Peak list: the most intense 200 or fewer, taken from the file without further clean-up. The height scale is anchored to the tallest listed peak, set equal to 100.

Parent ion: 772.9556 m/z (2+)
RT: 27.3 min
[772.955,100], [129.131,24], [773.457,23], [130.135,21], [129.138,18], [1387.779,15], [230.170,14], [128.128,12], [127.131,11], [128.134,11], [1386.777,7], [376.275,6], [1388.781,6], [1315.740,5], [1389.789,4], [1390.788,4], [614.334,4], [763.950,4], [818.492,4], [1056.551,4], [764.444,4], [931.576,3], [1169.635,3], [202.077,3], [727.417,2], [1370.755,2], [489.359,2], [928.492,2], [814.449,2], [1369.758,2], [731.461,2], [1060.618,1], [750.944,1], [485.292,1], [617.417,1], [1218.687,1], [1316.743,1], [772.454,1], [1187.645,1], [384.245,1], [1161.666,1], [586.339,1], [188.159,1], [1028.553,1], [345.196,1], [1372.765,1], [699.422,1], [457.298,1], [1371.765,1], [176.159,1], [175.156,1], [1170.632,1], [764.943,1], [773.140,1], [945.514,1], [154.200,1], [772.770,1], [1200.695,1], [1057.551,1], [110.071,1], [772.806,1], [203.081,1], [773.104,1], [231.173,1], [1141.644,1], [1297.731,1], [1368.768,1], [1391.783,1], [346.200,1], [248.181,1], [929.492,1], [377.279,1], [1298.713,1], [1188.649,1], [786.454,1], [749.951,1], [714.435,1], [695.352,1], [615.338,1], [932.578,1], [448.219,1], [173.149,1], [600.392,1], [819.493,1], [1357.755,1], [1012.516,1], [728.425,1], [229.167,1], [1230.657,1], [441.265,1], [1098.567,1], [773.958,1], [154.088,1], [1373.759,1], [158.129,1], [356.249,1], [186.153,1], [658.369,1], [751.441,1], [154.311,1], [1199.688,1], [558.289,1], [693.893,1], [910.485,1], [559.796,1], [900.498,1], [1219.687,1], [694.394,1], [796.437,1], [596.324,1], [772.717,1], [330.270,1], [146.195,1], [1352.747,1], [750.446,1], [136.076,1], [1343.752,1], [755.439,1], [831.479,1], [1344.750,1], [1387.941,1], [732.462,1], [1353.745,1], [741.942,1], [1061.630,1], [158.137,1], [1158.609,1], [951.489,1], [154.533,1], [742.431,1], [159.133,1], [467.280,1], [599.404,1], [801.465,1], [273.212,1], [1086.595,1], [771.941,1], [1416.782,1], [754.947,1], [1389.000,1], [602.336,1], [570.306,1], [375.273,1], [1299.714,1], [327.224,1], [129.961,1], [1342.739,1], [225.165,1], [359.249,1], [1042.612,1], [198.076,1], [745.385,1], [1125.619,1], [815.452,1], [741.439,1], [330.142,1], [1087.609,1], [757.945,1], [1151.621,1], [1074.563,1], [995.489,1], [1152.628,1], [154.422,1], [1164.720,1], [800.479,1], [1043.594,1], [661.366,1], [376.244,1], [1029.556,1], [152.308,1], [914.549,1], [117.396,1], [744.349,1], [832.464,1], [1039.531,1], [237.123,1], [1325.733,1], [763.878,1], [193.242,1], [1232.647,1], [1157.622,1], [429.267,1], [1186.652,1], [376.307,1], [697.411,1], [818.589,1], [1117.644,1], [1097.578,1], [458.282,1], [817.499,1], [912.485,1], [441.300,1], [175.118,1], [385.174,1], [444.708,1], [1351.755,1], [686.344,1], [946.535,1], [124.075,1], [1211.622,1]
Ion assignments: y(1) at 376.275, y(2) at 489.359, y(3) at 617.417, y(4) at 731.461, y(5) at 818.492, y(6) at 931.576, y(7) at 1060.618, y(8) at 1161.666, y(9) at 1218.687, b(1) at 327.224, b(2) at 384.245, b(3) at 485.292, b(4) at 614.334, b(5) at 727.417, b(6) at 814.449, b(7) at 928.492, b(8) at 1056.551, b(9) at 1169.635, y(1)-17 at 359.249, y(3)-18 at 599.404, y(3)-17 at 600.392, y(4)-17 at 714.435, y(5)-18 at 800.479, y(5)-17 at 801.465, y(6)-17 at 914.549, y(7)-18 at 1042.612, y(7)-17 at 1043.594, b(3)-18 at 467.280, b(4)-18 at 596.324, b(6)-18 at 796.437, b(7)-18 at 910.485, b(8)-17 at 1039.531, b(9)-18 at 1151.621, a(2) at 356.249, a(3) at 457.298, a(4) at 586.339, a(5) at 699.422, a(6) at 786.454, a(7) at 900.498, a(8) at 1028.553, a(9) at 1141.644, parent-18^2 at 763.950, parent^2 at 772.955, int(SNQ) at 330.142, tag ion at 230.170, reporter ion at 127.131, reporter ion at 128.128, reporter ion at 128.134, reporter ion at 129.131, reporter ion at 129.138, reporter ion at 130.135, tag ion+i at 231.173, y(1)+i at 377.279, b(4)+i at 615.338, b(5)+i at 728.425, y(4)+i at 732.462, parent^2+i at 773.457, parent^2+2i at 773.958, b(6)+i at 815.452, y(5)+i at 819.493, b(7)+i at 929.492, y(6)+i at 932.578, a(8)+i at 1029.556, b(8)+i at 1057.551, y(7)+i at 1061.630, b(9)-18+i at 1152.628, b(9)+i at 1170.632, y(9)+i at 1219.687
Best candidate: [TMT6plex]-PGTELSNQLK[TMT6plex] - confident, 99%
PTMs: a TMT 6/10/11-plex tag on the N-terminus and a TMT 6/10/11-plex tag on K10
Calculated monoisotopic mass: 1543.8976 Da
Error: -0.6 ppm
Intensity explained: 76%
Bond coverage: 9 of 9
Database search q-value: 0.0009
Stretches of unproven order: none

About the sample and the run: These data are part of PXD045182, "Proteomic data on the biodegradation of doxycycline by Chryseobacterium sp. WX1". Material from Chryseobacterium sp. P567 was analysed. Recorded for this sample: strain: WX1; material: cells; time: 24 h; medium: doxycycline degradation medium. The peptides result from digestion with trypsin. Fragmentation by HCD; spectra measured on Orbitrap Exploris 480.